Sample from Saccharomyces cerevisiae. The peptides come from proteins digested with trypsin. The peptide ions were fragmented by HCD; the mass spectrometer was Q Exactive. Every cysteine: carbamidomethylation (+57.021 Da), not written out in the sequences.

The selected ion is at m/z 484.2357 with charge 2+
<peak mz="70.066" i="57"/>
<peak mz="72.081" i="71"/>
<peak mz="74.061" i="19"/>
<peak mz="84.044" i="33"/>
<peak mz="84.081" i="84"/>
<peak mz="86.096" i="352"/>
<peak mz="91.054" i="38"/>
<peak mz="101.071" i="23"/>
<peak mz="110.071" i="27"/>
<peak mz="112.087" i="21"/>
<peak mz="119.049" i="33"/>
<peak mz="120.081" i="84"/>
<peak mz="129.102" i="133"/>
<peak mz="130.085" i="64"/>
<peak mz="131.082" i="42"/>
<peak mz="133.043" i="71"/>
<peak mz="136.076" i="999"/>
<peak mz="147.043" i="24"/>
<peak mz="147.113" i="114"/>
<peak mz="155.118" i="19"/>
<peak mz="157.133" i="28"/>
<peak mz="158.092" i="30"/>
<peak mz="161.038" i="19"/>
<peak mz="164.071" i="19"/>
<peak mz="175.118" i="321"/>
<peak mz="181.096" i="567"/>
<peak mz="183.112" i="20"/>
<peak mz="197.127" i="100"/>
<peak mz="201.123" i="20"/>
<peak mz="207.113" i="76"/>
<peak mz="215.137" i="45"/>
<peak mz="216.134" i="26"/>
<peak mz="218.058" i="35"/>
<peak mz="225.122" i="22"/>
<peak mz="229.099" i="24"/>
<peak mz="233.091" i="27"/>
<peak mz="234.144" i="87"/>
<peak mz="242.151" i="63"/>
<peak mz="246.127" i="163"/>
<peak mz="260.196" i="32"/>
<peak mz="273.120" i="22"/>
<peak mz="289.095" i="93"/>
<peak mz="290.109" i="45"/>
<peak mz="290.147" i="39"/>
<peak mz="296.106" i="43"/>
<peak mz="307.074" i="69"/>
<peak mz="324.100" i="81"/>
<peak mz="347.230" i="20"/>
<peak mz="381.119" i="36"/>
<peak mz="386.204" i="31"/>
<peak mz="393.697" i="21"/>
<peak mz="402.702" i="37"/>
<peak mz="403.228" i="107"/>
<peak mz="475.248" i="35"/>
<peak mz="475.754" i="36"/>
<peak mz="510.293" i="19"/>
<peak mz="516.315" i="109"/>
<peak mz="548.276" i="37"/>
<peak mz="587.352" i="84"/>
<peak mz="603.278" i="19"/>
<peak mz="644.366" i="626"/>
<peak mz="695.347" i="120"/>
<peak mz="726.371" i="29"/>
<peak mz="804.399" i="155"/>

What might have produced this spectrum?
YCGAILDR, confident, 99%

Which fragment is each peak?
m/z 136.076: Imm-Y
m/z 644.366: y6
m/z 86.096: Imm-L/I
m/z 175.118: y1
m/z 804.399: y7
m/z 516.315: y4
m/z 403.228: y3
m/z 289.095: internal-CGA
m/z 587.352: y5
m/z 324.100: b2
m/z 133.043: Imm-C(cam)
m/z 242.151: internal-GAI
m/z 296.106: a2
m/z 290.147: y2
m/z 402.702: y7^2
m/z 381.119: b3
m/z 218.058: internal-CG
m/z 386.204: y3-NH3
m/z 158.092: y1-NH3
m/z 273.120: y2-NH3
m/z 112.087: Imm-R-NH3
m/z 393.697: y7-H2O^2

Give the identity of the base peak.
At m/z 136.076 the ion is Imm-Y, which denotes the immonium ion of tyrosine.